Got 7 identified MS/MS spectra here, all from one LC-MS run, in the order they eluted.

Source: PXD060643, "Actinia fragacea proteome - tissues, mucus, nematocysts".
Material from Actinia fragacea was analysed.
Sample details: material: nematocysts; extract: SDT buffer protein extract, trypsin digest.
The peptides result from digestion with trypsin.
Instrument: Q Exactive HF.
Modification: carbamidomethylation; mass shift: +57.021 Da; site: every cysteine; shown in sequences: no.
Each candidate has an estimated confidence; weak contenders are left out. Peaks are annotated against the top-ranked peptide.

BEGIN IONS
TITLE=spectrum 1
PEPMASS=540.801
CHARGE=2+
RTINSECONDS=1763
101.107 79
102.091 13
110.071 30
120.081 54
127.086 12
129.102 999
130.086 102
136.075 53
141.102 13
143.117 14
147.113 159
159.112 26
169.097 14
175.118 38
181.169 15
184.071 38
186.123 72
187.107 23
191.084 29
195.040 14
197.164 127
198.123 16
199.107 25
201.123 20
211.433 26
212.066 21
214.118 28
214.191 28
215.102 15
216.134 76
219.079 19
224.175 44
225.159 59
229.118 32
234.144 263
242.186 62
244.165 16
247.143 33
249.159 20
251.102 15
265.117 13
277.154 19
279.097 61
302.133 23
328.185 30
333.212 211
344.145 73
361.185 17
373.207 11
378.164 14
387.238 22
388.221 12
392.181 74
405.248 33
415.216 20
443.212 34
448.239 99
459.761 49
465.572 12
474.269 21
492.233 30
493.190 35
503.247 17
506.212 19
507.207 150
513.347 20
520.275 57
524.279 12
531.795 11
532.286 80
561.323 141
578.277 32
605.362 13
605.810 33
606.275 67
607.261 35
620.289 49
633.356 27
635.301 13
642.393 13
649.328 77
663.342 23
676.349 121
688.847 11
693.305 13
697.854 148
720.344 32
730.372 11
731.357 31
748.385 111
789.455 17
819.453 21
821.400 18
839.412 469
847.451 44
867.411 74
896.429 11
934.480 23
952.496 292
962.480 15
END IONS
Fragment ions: 101.107 [a1], 129.102 [y1-18], 130.086 [y1-17], 136.075 [imm. Y], 147.113 [y1], 159.112 [internal VS-28], 169.097 [internal VS-18], 187.107 [internal VS], 201.123 [internal DI-28], 214.191 [a2], 215.102 [internal DV], 216.134 [y2-18], 224.175 [b2-18], 225.159 [b2-17], 229.118 [internal DI], 234.144 [y2], 242.186 [b2], 249.159 [internal LY-28], 251.102 [internal YD-28], 277.154 [internal LY], 279.097 [internal YD], 302.133 [internal DVS], 328.185 [internal IDV], 333.212 [y3], 344.145 [internal DID], 387.238 [b3-18], 388.221 [b3-17], 392.181 [internal LYD], 405.248 [b3], 415.216 [internal IDVS], 443.212 [internal DIDV], 448.239 [y4], 503.247 [b4-17], 507.207 [internal YDID], 520.275 [b4], 531.795 [precursor-18^2], 532.286 [precursor-17^2], 561.323 [y5], 605.362 [a5], 633.356 [b5], 676.349 [y6], 730.372 [b6-18], 731.357 [b6-17], 748.385 [b6], 821.400 [y7-18], 839.412 [y7], 847.451 [b7], 934.480 [b8], 952.496 [y8]
Assignment: KLYDIDVSK
Estimated confidence: almost certain
Modifications: none
Bond coverage: 8 of 8

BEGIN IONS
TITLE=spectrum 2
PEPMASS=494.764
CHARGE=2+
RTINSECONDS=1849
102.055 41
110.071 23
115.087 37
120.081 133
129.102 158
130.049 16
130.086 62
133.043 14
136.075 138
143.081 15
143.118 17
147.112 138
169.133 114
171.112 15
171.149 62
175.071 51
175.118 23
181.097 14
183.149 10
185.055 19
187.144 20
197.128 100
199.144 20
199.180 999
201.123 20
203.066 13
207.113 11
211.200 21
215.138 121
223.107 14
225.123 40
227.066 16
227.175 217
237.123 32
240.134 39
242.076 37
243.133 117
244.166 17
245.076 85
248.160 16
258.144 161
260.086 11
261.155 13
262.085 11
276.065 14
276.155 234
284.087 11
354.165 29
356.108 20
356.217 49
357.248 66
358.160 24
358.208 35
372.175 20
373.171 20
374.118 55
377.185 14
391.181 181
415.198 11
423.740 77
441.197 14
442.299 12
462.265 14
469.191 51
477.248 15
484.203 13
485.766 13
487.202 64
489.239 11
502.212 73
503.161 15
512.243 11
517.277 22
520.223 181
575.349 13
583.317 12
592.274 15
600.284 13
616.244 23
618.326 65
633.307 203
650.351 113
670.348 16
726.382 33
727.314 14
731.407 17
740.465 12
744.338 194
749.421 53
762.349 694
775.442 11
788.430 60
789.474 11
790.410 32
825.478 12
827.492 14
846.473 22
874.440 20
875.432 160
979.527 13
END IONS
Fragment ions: 102.055 [imm. E], 129.102 [y1-18], 130.086 [y1-17], 147.112 [y1], 199.180 [a2], 215.138 [internal IE-28], 225.123 [internal IE-18], 227.066 [internal ED-18], 227.175 [b2], 243.133 [internal IE], 245.076 [internal ED], 258.144 [y2-18], 276.155 [y2], 354.165 [internal EIE-18], 356.108 [internal EDE-18], 356.217 [b3], 358.160 [internal IED], 372.175 [internal EIE], 373.171 [y3-18], 374.118 [internal EDE], 391.181 [y3], 487.202 [internal EIED], 502.212 [y4-18], 520.223 [y4], 633.307 [y5], 744.338 [y6-18], 762.349 [y6], 875.432 [y7]
Assignment: LIEIEDEK
Estimated confidence: almost certain
Modifications: none
Bond coverage: 7 of 7

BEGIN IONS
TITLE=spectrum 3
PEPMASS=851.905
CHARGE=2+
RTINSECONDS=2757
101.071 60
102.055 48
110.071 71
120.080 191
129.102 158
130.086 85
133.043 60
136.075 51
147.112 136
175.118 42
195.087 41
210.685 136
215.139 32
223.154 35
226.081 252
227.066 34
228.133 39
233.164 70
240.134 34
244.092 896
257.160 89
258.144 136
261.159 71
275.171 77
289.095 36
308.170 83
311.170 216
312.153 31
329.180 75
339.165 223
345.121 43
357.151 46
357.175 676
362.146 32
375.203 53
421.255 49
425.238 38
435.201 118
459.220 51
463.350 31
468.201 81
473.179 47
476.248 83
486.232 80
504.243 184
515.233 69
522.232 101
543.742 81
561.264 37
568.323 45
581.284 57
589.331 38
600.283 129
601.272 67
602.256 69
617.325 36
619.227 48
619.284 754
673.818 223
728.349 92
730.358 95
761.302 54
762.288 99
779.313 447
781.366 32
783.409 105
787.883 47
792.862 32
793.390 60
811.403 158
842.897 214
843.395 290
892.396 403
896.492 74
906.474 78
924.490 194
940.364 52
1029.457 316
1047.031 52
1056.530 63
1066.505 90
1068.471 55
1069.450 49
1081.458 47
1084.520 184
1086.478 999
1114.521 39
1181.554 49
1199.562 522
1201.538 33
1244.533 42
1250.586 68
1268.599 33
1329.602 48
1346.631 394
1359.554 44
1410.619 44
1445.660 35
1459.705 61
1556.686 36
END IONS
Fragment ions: 101.071 [imm. Q], 102.055 [a1], 110.071 [imm. H], 120.080 [imm. F], 129.102 [y1-18], 130.086 [y1-17], 133.043 [imm. C(cam)], 147.112 [y1], 195.087 [internal GH], 226.081 [b2-18], 227.066 [b2-17], 228.133 [internal NI], 233.164 [internal IF-28], 244.092 [b2], 257.160 [y2-18], 258.144 [y2-17], 261.159 [internal IF], 275.171 [y2], 289.095 [internal CQ], 308.170 [internal LGH], 329.180 [a3], 339.165 [b3-18], 345.121 [internal CPS], 357.175 [b3], 375.203 [internal NIF], 421.255 [internal LGHL], 435.201 [y3], 468.201 [internal GHLC], 473.179 [internal PSCQ], 476.248 [a4], 486.232 [b4-18], 504.243 [b4], 515.233 [y8^2], 522.232 [y4], 543.742 [y9^2], 589.331 [a5], 600.283 [y10^2], 601.272 [y5-18], 602.256 [y5-17], 617.325 [b5], 619.284 [y5], 673.818 [y11^2], 730.358 [y12^2], 761.302 [y6-18], 762.288 [y6-17], 779.313 [y6], 783.409 [a7], 793.390 [b7-18], 811.403 [b7], 842.897 [precursor-18^2], 843.395 [precursor-17^2], 892.396 [y7], 896.492 [a8], 906.474 [b8-18], 924.490 [b8], 1029.457 [y8], 1056.530 [a9], 1066.505 [b9-18], 1068.471 [y9-18], 1069.450 [y9-17], 1084.520 [b9], 1086.478 [y9], 1199.562 [y10], 1250.586 [b11-18], 1268.599 [b11], 1329.602 [y11-17], 1346.631 [y11], 1410.619 [b12-18], 1459.705 [y12], 1556.686 [b13]
Assignment: ENIFLGHLCPSCQK
Estimated confidence: almost certain
Modifications: only the fixed ones
Bond coverage: 12 of 13

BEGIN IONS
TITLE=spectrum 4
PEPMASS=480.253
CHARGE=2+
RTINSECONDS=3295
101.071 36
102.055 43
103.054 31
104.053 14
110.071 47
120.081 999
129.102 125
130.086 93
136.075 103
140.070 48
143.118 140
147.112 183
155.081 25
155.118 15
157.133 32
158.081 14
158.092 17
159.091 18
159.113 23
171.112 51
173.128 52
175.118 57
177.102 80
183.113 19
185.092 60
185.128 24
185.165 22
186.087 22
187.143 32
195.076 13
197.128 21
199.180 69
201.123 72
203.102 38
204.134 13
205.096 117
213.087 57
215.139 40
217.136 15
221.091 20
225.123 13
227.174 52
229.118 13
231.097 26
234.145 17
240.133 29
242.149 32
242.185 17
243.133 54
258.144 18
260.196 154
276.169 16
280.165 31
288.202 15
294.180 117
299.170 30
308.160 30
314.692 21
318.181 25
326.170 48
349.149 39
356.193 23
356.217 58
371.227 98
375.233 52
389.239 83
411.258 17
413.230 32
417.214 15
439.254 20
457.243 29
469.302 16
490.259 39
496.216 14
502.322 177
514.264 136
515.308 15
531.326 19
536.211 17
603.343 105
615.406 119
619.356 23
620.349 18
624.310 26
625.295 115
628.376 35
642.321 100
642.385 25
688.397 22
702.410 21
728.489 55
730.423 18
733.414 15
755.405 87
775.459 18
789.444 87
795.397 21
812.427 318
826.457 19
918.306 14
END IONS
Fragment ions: 101.071 [imm. Q], 120.081 [imm. F], 129.102 [y1-18], 130.086 [y1-17], 136.075 [imm. Y], 143.118 [internal GL-28], 147.112 [y1], 158.092 [internal QG-28], 171.112 [internal GL], 177.102 [a2], 186.087 [internal QG], 205.096 [b2], 221.091 [internal GY], 242.149 [internal LQ], 276.169 [y2-18], 294.180 [y2], 299.170 [internal GLQ], 318.181 [b3], 349.149 [internal QGY], 356.193 [internal GLQG], 457.243 [y3], 496.216 [internal QGYF], 514.264 [y4], 625.295 [y5-17], 642.321 [y5], 755.405 [y6], 812.427 [y7]
Assignment: FGLQGYFK
Estimated confidence: almost certain
Modifications: none
Bond coverage: 7 of 7
Probably mixed in: ETLLIELK [z=2] - 231.097 [b2], 260.196 [y2], 389.239 [y3], 502.322 [y4], 615.406 [y5], 728.489 [y6]

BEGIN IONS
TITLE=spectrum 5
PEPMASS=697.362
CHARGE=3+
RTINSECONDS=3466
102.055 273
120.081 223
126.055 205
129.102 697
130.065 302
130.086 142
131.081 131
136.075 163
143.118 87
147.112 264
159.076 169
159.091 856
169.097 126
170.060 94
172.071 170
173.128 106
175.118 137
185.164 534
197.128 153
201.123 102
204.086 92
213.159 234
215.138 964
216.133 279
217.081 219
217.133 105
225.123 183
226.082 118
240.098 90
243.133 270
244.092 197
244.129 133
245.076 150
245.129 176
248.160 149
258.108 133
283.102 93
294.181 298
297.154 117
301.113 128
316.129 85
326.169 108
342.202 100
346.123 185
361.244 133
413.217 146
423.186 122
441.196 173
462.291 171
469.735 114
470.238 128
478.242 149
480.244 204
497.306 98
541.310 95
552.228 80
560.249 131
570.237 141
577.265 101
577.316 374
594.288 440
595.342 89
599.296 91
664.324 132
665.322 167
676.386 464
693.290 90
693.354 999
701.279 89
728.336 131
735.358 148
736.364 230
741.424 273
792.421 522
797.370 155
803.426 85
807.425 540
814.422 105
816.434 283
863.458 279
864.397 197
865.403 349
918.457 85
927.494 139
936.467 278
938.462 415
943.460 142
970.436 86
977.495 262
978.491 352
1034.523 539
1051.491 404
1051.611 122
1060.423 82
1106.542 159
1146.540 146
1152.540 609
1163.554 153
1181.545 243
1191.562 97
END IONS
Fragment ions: 102.055 [imm. E], 120.081 [imm. F], 129.102 [y1-18], 130.086 [y1-17], 147.112 [y1], 159.091 [imm. W], 173.128 [a2], 201.123 [b2], 283.102 [internal EGN-18], 294.181 [y2], 301.113 [internal EGN], 413.217 [internal PAPF], 480.244 [y4], 497.306 [b5], 560.249 [internal PFWE], 577.265 [y5-17], 594.288 [y5], 599.296 [internal PAPFW], 693.354 [y6], 728.336 [internal PAPFWE], 741.424 [b7], 792.421 [y7], 863.458 [y8], 936.467 [y17-18^2], 977.495 [y9], 1034.523 [y10], 1146.540 [y11-17], 1163.554 [y11]
Assignment: ISKPAPFWEGNAVVNGEFK
Estimated confidence: almost certain
Modifications: none
Bond coverage: 13 of 18
Probably mixed in: SAEQLEAWMATR [z=2] - 159.076 [b2], 175.118 [y1], 478.242 [y4], 664.324 [y5], 735.358 [y6], 864.397 [y7]

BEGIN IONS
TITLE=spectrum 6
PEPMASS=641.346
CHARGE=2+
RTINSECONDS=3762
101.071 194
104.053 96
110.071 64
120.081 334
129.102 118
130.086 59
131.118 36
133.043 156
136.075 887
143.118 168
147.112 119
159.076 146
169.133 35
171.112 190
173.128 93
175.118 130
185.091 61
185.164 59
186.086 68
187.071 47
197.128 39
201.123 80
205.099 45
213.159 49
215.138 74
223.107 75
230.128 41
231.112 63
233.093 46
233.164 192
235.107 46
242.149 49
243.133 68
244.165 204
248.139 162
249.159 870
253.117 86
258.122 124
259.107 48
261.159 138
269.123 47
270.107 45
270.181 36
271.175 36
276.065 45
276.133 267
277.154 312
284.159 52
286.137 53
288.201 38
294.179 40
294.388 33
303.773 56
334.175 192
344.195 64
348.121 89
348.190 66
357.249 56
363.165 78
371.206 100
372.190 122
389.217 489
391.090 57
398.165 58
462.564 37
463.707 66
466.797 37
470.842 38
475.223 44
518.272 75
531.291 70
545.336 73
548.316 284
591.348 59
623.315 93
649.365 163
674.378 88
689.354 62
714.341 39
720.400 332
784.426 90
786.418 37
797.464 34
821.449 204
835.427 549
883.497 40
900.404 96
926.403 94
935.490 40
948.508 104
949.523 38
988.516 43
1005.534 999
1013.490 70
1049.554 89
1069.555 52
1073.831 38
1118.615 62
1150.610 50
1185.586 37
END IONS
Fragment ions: 136.075 [imm. Y], 143.118 [internal LG-28], 159.076 [internal DA-28], 171.112 [internal LG], 175.118 [y1], 187.071 [internal DA], 249.159 [a2], 271.175 [y2-17], 277.154 [b2], 286.137 [internal GLD], 288.201 [y2], 334.175 [b3], 531.291 [y4-17], 548.316 [y4], 649.365 [y5], 720.400 [y6], 835.427 [y7], 948.508 [y8], 988.516 [y9-17], 1005.534 [y9], 1118.615 [y10]
Assignment: YLGLDATPYLR
Estimated confidence: almost certain
Modifications: none
Bond coverage: 9 of 10

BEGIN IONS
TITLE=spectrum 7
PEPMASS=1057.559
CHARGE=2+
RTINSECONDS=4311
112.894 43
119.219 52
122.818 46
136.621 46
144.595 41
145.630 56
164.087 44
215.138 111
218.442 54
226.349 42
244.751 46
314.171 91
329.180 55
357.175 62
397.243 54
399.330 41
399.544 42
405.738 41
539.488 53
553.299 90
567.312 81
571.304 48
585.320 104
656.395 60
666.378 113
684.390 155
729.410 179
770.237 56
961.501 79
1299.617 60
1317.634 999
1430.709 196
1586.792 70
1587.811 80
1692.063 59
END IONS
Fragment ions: 215.138 [b2], 314.171 [internal LEA], 357.175 [internal EAGV], 567.312 [b6-18], 585.320 [b6], 656.395 [a7], 666.378 [b7-18], 684.390 [b7], 729.410 [y7], 961.501 [y9], 1299.617 [y13-18], 1317.634 [y13], 1430.709 [y14], 1586.792 [y16]
Assignment: TLLEAGVIPGSDMTPEAALTK
Estimated confidence: highly likely
Modifications: none
Bond coverage: 7 of 20